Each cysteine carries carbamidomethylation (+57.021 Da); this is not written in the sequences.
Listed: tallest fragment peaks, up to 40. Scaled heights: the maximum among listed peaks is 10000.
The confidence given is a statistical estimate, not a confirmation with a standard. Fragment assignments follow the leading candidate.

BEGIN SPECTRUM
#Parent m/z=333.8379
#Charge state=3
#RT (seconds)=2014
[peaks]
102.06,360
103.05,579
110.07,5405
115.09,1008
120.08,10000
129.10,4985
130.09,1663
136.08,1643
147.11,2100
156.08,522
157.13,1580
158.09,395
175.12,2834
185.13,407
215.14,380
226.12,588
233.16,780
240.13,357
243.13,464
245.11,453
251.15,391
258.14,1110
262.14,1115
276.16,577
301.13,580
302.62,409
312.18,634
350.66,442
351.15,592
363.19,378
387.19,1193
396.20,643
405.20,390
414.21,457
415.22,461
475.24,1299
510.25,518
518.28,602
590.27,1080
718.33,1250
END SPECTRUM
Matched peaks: 175.12 [y1 +R] | 312.18 [y2 +H] | 475.24 [y3 +Y] | 590.27 [y4 +D] | 718.33 [y5 +Q] | 185.13 [b2 +LA] | 158.09 [y1-NH3] | 350.66 [y5-H2O²⁺] | 351.15 [y5-NH3²⁺] | 157.13 [a2] | 110.07 [immonium H] | 136.08 [immonium Y]
Top candidate: LAPQDYHR
Confidence: almost certain
Molecular formula: C44H66N14O13; Precursor mass error: -1.5 ppm; Bonds covered: 6 of 7; Neutral mass: 998.492 Da; Residues whose order the peaks leave open: L1-A2

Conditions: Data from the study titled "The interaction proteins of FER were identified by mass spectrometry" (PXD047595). The specimen is from Arabidopsis thaliana. The sample: genotype: FER-GFP transgenic; treatment: FER-GFP pull-down. The proteins were cleaved with trypsin. Fragmentation: HCD; instrument: Q Exactive Plus.